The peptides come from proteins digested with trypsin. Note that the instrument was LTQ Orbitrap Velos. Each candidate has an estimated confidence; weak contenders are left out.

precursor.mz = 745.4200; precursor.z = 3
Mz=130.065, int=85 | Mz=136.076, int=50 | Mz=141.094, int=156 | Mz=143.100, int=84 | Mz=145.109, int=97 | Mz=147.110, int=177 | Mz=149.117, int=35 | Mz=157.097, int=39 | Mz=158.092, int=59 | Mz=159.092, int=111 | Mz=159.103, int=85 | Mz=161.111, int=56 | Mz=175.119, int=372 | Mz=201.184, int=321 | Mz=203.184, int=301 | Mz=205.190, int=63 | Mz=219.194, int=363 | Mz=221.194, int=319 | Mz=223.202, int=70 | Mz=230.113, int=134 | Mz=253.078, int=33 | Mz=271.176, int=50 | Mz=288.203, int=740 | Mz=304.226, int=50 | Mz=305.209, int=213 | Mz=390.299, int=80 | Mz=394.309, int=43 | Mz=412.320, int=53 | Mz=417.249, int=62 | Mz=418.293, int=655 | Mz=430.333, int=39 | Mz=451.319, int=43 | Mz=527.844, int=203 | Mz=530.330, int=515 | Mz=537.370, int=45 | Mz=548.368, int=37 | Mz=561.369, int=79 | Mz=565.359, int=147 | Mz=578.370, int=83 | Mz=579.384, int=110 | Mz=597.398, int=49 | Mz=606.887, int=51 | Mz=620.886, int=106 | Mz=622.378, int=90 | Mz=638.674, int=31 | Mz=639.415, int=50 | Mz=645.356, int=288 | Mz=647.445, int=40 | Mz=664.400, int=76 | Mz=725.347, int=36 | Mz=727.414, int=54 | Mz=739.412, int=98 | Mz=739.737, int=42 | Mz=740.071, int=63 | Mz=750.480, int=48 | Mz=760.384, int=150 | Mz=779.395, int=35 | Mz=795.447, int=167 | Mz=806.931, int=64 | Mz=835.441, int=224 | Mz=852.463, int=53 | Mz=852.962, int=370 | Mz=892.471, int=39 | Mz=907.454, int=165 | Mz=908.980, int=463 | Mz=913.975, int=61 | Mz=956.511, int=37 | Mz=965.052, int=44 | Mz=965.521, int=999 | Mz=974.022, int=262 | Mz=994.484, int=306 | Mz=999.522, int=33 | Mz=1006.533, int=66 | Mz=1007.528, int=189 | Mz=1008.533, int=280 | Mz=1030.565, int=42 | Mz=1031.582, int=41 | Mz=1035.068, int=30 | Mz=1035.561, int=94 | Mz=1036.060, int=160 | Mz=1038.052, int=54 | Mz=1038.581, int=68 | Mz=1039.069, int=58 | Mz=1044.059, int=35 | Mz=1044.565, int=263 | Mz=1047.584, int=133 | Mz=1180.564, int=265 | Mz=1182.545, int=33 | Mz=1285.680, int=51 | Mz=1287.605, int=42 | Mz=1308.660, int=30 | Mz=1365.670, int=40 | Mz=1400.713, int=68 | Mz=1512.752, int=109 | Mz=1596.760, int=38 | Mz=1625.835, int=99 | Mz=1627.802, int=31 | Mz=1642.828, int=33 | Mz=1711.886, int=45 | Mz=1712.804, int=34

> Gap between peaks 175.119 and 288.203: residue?
The interval measures 113.084 and matches leucine or isoleucine (L/I), residue mass 113.084.

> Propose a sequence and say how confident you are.
[+304.2054]-LFGK[+304.2054]WSFDDIEIR
Confidence: 99%

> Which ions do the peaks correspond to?
y1 175.119, y2 288.203, y3 417.249, y4 530.330, y5 645.356, y6 760.384, y7 907.454, y8 994.484, y9 1180.564, y10++ 806.931, y11++ 835.441, y12++ 908.980, b1 418.293, b2 565.359, b3 622.378, b4++ 527.844, b5++ 620.886, b6++ 664.400, b8++ 795.447, b9++ 852.962, b11++ 974.022, b12++ 1030.565, y1-NH3 158.092, y2-NH3 271.176, b11-NH3++ 965.521, a1 390.299, a2 537.370, parent-H2O+++ 739.412, parent-NH3+++ 739.737, imm(W) 159.092, parent-NH3+++ isotope 740.071

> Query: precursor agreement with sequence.
The mass error is +1.1 ppm, as the calculated m/z is 745.4192.

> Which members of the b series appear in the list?
b1, b2, b3, b4, b5, b6, b8, b9, b11 and b12.

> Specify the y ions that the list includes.
y1, y2, y3, y4, y5, y6, y7, y8, y9, y10, y11 and y12.